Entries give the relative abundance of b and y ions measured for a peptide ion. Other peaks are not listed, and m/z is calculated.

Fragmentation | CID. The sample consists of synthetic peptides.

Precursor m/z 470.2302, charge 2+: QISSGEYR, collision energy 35
175.119[17.0] <y_1>
242.150[20.0] <b_2>
306.143[1.0] <y_5++>
329.182[2.0] <b_3>
338.182[100.0] <y_2>
349.659[66.0] <y_6++>
406.201[3.0] <y_7++>
416.214[3.0] <b_4>
524.246[68.0] <y_4>
602.278[10.0] <b_6>
611.278[40.0] <y_5>
698.310[73.0] <y_6>
765.341[2.0] <b_7>
811.394[3.0] <y_7>

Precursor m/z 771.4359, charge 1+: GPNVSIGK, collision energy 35
269.124[11.3] <b_3>
317.218[23.9] <y_3>
368.193[36.6] <b_4>
404.250[100.0] <y_4>
455.225[28.2] <b_5>
503.319[42.3] <y_5>
568.309[100.0] <b_6>
617.362[25.3] <y_6>
625.330[33.8] <b_7>
714.414[7.0] <y_7>

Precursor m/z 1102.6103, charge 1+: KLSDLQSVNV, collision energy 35
329.218[2.0] <b_3>
444.245[10.0] <b_4>
546.288[2.0] <y_5>
557.329[11.0] <b_5>
659.372[7.0] <y_6>
685.388[25.0] <b_6>
772.420[13.0] <b_7>
871.488[100.0] <b_8>
974.515[2.0] <y_9>
985.531[40.0] <b_9>

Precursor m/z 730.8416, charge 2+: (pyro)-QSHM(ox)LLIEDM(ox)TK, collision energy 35
248.160[2.0] <y_2>
336.130[23.0] <b_3>
376.678[2.0] <y_6++>
395.196[16.0] <y_3>
411.713[2.0] <b_7++>
476.234[2.0] <b_8++>
483.166[44.0] <b_4>
489.762[1.0] <y_8++>
510.223[27.0] <y_4>
533.747[4.0] <b_9++>
563.280[1.0] <y_9++>
596.250[61.0] <b_5>
607.265[3.0] <b_10++>
631.810[22.0] <y_10++>
639.265[84.0] <y_5>
657.789[7.0] <b_11++>
675.326[2.0] <y_11++>
709.334[100.0] <b_6>
752.349[75.0] <y_6>
822.418[50.0] <b_7>
865.434[62.0] <y_7>
951.460[21.0] <b_8>
978.518[43.0] <y_8>
1066.487[20.0] <b_9>
1125.553[22.0] <y_9>
1213.523[4.0] <b_10>
1314.570[5.0] <b_11>

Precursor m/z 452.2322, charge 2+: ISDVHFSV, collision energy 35
201.123[38.0] <b_2>
205.118[7.0] <y_2>
316.150[7.0] <b_3>
350.177[2.0] <b_6++>
352.187[11.0] <y_3>
393.693[29.0] <b_7++>
395.690[3.0] <y_7++>
415.219[4.0] <b_4>
489.246[10.0] <y_4>
552.278[15.0] <b_5>
588.314[13.0] <y_5>
699.346[13.0] <b_6>
703.341[100.0] <y_6>
786.378[22.0] <b_7>
790.373[85.0] <y_7>

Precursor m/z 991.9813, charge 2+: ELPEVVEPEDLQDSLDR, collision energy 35
490.262[3.0] <y_4>
568.298[5.0] <b_5>
605.289[3.0] <y_5>
667.366[12.0] <b_6>
733.348[2.0] <y_6>
796.409[23.0] <b_7>
846.432[4.0] <y_7>
870.918[78.0] <y_15++>
927.460[1.0] <y_16++>
961.458[4.0] <y_8>
1090.501[2.0] <y_9>
1187.554[100.0] <y_10>
1250.615[2.0] <b_11>
1316.596[55.0] <y_11>
1378.674[2.0] <b_12>
1415.665[27.0] <y_12>
1493.701[2.0] <b_13>
1514.733[6.0] <y_13>
1740.829[3.0] <y_15>